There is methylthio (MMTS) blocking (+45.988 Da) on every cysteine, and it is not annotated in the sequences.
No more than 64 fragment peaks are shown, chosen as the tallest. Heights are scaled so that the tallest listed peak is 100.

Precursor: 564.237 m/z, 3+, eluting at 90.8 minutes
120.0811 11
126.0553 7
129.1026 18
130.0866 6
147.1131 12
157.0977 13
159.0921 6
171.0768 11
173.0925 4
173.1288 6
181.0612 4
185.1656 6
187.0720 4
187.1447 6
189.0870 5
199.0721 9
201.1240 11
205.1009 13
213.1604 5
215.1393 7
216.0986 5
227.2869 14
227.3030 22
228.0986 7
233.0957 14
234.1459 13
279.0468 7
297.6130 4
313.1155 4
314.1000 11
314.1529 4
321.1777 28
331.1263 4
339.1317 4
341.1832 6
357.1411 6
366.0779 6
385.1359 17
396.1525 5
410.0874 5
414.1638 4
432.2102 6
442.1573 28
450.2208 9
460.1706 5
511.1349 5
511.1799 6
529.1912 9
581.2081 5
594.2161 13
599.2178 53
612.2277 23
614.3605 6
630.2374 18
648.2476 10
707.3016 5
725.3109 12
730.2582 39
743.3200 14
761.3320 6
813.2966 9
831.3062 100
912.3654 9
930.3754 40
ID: ESDAGSTLVTMCESSK
P(correct): 0.99
PTMs: only the fixed ones; Chemical formula: C65H111N17O29S3; Monoisotopic mass: 1689.6896 Da; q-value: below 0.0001; Observed mass: 1689.689 Da; Order not fixed by the main ion series: E1-G5, S6-T7
Fragment matches:
| m/z | ion |
|---|---|
| 129.10 | y1-18 |
| 130.09 | y1-17 |
| 147.11 | y1 |
| 173.13 | int(VT-28) |
| 185.17 | int(LV-28) |
| 187.07 | int(DA) |
| 187.14 | int(TL-28) |
| 189.09 | a2 |
| 199.07 | b2-18 |
| 201.12 | int(VT) |
| 205.10 | int(TM-28) |
| 213.16 | int(LV) |
| 215.14 | int(TL) |
| 216.10 | int(AGS) |
| 233.10 | int(TM) |
| 234.15 | y2 |
| 279.05 | int(CE) |
| 314.10 | b3-18 |
| 321.18 | y3 |
| 331.13 | int(SDAG) |
| 366.08 | int(CES) |
| 385.14 | b4-18 |
| 410.09 | int(MCE) |
| 432.21 | y4-18 |
| 442.16 | b5-18 |
| 450.22 | y4 |
| 460.17 | b5 |
| 511.13 | int(TMCE) |
| 529.19 | b6-18 |
| 581.21 | y5-18 |
| 599.22 | y5 |
| 630.24 | b7-18 |
| 648.25 | b7 |
| 730.26 | y6 |
| 743.32 | b8-18 |
| 761.33 | b8 |
| 813.30 | y7-18 |
| 831.31 | y7 |
| 912.37 | y8-18 |
| 930.38 | y8 |

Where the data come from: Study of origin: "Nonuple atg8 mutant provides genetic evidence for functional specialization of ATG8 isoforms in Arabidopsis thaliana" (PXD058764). The sample material stems from Arabidopsis thaliana. The sample: strain: Col-0; material: seedlings, 7-day-old; extract: streptavidin pull-down of biotinylated proteins, on-bead trypsin digest. Digestion: trypsin. Instrument: Orbitrap Exploris 480 (fragmentation by HCD).